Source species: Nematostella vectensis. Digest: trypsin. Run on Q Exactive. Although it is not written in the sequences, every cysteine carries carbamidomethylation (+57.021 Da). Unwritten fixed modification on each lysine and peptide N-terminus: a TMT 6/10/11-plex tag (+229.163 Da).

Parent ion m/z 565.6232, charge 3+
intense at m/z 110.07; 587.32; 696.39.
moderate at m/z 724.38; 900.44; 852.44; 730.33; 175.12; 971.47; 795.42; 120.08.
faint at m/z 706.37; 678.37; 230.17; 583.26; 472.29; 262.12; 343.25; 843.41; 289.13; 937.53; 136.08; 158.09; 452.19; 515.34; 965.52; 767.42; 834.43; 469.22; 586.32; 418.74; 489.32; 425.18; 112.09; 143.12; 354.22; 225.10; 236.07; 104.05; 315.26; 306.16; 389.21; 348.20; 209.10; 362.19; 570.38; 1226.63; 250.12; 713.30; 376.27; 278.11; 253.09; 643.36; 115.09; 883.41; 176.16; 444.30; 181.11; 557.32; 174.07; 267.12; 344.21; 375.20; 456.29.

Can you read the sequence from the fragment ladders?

Neutral mass 1693.848 Da (precursor m/z 565.6232, 3+).

Take water plus a proton (19.018) as the start and read the y series from the C-terminus:
y1 175.12: +156.10 = R
y2 306.16: +131.04 = M
y3 469.22: +163.06 = Y
y4 583.26: +114.04 = N
y5 730.33: +147.07 = F
y6 843.41: +113.08 = L/I
y7 900.44: +57.03 = G
y8 971.47: +71.03 = A
From: last y ion; to: whole peptide (MH+); difference: 723.39 = an open gap

The b ladder begins at 1.007 (a proton) and is read from the N-terminus:
b1 343.25: +342.24 = L/I with the terminal +229.16
b2 472.29: +129.04 = E
b3 587.32: +115.03 = D
b4 724.38: +137.06 = H
b5 795.42: +71.04 = A
b6 852.44: +57.02 = G
b7 965.52: +113.08 = L/I
b9 1226.63: +261.11 = a gap (could be F + N, in either order)
Step from the last b ion to MH+ less water: 450.21 = an open gap

IEDHAGIFNYMR, calculated mass 1693.845 Da, is the peptide that was matched. Caveat: nothing in these steps tells L from I.

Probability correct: 99%
Peak labels: 104.05 = M immonium; 110.07 = H immonium; 112.09 = R-NH3 immonium; 120.08 = F immonium; 136.08 = Y immonium; 158.09 = y1-NH3; 175.12 = y1; 181.11 = internal-HA-CO; 209.10 = internal-HA; 225.10 = internal-DH-CO; 230.17 = tag ion; 250.12 = internal-NY-CO; 253.09 = internal-DH; 262.12 = internal-FN; 278.11 = internal-NY; 289.13 = y2-NH3; 306.16 = y2; 315.26 = a1; 343.25 = b1; 375.20 = internal-IFN; 389.21 = b5-H2O++; 425.18 = internal-FNY; 444.30 = a2; 452.19 = y3-NH3; 469.22 = y3; 472.29 = b2; 583.26 = y4; 587.32 = b3; 696.39 = a4; 706.37 = b4-H2O; 713.30 = y5-NH3; 724.38 = b4; 730.33 = y5; 767.42 = a5; 795.42 = b5; 834.43 = b6-H2O; 843.41 = y6; 852.44 = b6; 883.41 = y7-NH3; 900.44 = y7; 937.53 = a7; 965.52 = b7; 971.47 = y8; 1226.63 = b9